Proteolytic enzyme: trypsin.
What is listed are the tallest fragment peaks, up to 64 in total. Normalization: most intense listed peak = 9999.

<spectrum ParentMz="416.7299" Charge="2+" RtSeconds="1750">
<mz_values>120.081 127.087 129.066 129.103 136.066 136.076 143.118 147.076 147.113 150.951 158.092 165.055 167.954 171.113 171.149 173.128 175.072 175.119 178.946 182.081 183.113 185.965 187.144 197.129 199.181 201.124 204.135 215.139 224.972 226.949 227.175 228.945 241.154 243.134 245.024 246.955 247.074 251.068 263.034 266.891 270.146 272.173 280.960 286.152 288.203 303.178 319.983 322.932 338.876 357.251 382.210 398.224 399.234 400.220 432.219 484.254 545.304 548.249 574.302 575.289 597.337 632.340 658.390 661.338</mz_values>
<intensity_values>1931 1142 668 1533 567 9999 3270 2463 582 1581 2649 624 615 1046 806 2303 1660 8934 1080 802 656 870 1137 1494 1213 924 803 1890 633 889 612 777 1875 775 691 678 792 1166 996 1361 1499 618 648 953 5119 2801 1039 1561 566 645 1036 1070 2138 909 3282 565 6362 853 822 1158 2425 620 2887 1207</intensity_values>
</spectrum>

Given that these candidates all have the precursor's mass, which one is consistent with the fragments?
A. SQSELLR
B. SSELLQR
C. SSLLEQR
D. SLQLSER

Which one? C, SSLLEQR. The number of matched b and y ions is 2 for A, 4 for B, 6 for C and 3 for D.

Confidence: 95%
Annotation: {"175.119": "y1", "303.178": "y2", "432.219": "y3", "545.304": "y4", "658.390": "y5", "175.072": "b2", "158.092": "y1-17", "286.152": "y2-17", "270.146": "b3-18", "147.076": "a2"}